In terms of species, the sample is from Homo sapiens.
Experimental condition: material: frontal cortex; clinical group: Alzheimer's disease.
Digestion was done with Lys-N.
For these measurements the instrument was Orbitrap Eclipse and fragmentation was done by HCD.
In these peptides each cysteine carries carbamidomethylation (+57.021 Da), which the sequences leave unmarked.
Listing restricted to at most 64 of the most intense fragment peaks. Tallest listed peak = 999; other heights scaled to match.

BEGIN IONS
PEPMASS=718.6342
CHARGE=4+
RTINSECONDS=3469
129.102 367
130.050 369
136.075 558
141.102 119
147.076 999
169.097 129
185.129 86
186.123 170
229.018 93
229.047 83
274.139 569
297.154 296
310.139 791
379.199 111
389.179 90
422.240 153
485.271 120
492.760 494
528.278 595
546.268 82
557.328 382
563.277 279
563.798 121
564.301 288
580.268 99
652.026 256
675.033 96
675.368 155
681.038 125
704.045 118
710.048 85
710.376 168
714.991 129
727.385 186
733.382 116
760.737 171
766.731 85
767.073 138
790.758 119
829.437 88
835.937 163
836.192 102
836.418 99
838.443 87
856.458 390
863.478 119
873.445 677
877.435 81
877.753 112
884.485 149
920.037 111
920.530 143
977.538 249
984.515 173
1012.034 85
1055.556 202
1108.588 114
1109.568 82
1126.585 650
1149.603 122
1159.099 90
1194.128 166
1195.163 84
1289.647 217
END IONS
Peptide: KELNTLRVTRSAAPSTLDSSSTAPAQLG
Confidence in the match: very likely, 90%
Modifications: none
Calculated monoisotopic mass: 2870.5098 Da
Precursor error: -0.7 ppm
Matched intensity: 10%
Backbone bonds with an ion: 6 of 27
Taxon: Homo sapiens
Observed mass: 2870.508 Da
Order not shown by the fragments: K1-N4, T5-T16, L17-D18, S21-A23, P24-G28
Explained peaks: 485.27 is b4, 863.48 is b16++, 977.54 is b18++, 652.03 is b18+++, 681.04 is b19+++, 710.05 is b20+++, 1194.13 is b23++, 1055.56 is b20-H2O++, 1149.60 is b22-H2O++